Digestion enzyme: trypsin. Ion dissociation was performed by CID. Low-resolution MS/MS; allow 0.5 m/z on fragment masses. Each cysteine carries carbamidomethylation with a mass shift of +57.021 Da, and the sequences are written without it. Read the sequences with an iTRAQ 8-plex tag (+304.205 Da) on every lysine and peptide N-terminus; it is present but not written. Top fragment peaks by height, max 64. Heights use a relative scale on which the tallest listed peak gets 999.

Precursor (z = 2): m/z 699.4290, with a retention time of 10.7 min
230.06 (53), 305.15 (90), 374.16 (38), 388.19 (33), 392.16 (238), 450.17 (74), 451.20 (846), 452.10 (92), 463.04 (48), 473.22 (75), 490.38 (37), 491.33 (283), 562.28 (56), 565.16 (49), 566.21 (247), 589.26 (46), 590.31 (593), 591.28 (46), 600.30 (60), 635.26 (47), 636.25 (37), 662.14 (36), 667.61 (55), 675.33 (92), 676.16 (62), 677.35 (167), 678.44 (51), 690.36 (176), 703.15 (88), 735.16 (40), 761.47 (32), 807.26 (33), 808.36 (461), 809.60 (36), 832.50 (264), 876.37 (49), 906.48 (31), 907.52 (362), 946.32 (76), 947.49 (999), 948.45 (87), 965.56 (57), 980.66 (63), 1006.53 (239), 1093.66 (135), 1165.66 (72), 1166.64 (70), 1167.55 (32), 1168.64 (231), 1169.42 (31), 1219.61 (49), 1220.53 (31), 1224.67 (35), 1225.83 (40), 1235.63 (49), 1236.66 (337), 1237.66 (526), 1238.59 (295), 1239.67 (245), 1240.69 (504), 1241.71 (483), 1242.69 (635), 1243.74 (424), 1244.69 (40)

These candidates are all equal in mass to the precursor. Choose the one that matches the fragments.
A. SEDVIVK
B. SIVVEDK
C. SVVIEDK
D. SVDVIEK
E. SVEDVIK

(C)
Matched b and y ions stand at 6 for A, 7 for B, 11 for C, 6 for D and 7 for E.

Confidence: almost certain
Peaks accounted for: 451.20: y1 | 566.21: y2 | 808.36: y4 | 907.52: y5 | 1006.53: y6 | 392.16: b1 | 491.33: b2 | 590.31: b3 | 832.50: b5 | 947.49: b6 | 677.35: y3-18 | 473.22: b2-18 | 562.28: a3 | 675.33: a4 | 690.36: parent-18^2 | 452.10: y1 13C | 591.28: b3 13C | 678.44: y3-18 13C | 948.45: b6 13C